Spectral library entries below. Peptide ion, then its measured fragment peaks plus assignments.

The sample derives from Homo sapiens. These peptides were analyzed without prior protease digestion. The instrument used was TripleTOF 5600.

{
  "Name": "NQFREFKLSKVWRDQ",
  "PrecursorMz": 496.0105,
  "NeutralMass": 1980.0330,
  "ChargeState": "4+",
  "data": [[110.073, 95], [120.082, 177, "imm(F)"], [129.103, 304], [132.080, 58], [136.073, 49], [156.074, 42], [156.080, 36], [216.135, 76], [216.144, 34], [226.082, 50, "b2-17"], [287.152, 46], [317.188, 40], [326.165, 34], [401.176, 39, "y3-17"], [405.226, 34], [418.202, 61, "y3"], [418.211, 72], [428.294, 34], [476.233, 88], [492.009, 55], [571.298, 38], [587.250, 44, "y4-17"], [604.283, 542, "y4"], [604.290, 122], [647.333, 48], [675.310, 92, "b5"], [703.317, 51], [703.338, 314], [703.353, 324, "y5"], [703.373, 164], [703.396, 62], [708.370, 40], [708.385, 68], [708.397, 40], [713.339, 40], [772.401, 40], [831.436, 89], [831.447, 54, "y6"], [831.458, 68], [835.380, 41], [901.443, 34, "y7-17"], [918.444, 56], [918.465, 85], [918.479, 66, "y7"], [918.492, 151], [982.514, 70], [991.027, 632, "precursor^2"], [1031.547, 96], [1031.568, 102, "y8"], [1149.593, 42], [1259.673, 68], [1259.709, 109], [1721.926, 49, "y13-17"], [1738.909, 73], [1738.916, 82], [1738.953, 214, "y13"], [1867.997, 53], [1880.869, 121], [1880.906, 89], [1945.998, 83], [1963.980, 67], [1980.933, 87], [1981.050, 999, "precursor"], [1981.123, 349]]
}
Probability correct: 99%